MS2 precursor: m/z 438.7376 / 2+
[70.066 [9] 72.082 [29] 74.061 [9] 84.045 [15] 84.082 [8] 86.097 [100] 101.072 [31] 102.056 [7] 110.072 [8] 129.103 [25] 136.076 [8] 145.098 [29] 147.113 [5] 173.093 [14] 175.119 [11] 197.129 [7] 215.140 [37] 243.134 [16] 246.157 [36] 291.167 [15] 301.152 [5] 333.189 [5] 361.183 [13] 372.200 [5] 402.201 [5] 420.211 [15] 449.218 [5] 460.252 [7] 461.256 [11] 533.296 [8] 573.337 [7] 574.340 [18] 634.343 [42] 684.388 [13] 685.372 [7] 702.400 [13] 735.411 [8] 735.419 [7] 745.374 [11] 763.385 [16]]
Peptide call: LETLEGSK, tentative, 50%; else LETIEGSK, tentative, 50%
Leucine and isoleucine cannot be told apart here.
Identified fragments, taking the likeliest candidate: T immonium = 74.061, E-H2O immonium = 84.045, K-NH3 immonium = 84.082, L/I immonium = 86.097, E immonium = 102.056, y1-H2O = 129.103, y1 = 147.113, a2 = 215.140, b2 = 243.134, y3 = 291.167, y4-H2O = 402.201, y4 = 420.211, y5 = 533.296, y6 = 634.343, y7-H2O = 745.374, y7 = 763.385

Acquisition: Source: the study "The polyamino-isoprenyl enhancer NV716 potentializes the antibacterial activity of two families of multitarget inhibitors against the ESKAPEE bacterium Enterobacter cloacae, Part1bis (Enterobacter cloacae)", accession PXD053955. organism=Enterobacter cloacae. Cells treated overnight with probe plus NV716 were bead-lysed, clicked to desthiobiotin-PEG3-azide and enriched on streptavidin. Proteins ran briefly into a NuPAGE gel and were trypsin digested. LC-MS/MS ran on a Q Exactive Plus with HCD, label-free quantification. Conditions of this sample: strain: ATCC 23355; material: cell lysate; extract: streptavidin enrichment of click-labelled proteins. The protease used was trypsin. The experiment used Q Exactive Plus as its mass spectrometer. Processing: isotope clusters collapsed and converted to charge 1; other peaks left as measured.